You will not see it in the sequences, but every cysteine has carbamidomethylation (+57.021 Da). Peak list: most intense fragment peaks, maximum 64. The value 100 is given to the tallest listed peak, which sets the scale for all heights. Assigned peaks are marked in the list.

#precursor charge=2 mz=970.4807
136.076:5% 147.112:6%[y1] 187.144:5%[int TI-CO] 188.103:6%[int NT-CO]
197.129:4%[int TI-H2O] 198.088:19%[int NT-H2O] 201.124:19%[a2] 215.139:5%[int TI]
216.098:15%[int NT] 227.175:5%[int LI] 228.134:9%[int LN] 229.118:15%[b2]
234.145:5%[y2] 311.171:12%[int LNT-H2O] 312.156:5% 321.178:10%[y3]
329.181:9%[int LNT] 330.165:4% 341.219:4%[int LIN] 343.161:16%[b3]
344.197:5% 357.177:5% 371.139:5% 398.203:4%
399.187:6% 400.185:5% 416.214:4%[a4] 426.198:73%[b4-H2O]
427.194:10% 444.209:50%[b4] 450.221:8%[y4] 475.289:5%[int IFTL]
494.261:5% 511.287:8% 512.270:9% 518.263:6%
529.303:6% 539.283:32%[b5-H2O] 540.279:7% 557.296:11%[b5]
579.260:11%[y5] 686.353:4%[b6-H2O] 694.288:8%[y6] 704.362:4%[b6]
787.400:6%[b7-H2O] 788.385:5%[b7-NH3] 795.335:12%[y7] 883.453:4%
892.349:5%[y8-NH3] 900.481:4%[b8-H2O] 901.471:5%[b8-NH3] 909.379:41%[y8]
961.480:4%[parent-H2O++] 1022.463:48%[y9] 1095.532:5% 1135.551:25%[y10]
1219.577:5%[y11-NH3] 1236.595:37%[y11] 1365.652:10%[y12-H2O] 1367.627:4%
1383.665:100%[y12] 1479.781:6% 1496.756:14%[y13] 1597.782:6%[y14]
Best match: DLNTIFTLINTDEESSK
ID confidence: 0.99
Modified residues: none
Theoretical neutral mass: 1938.9422 Da
Bonds covered: 15 of 16
Protein: NADPH--cytochrome P450 reductase (PSYICH_LOCUS1634, A0A9P0CGC0)
Protein positions: 363-379

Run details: This sample is of Psylliodes chrysocephalus origin. Conditions of this sample: material: whole body, adult females (pool of 4). Protease used: trypsin. Instrument: Q Exactive (fragmentation by HCD).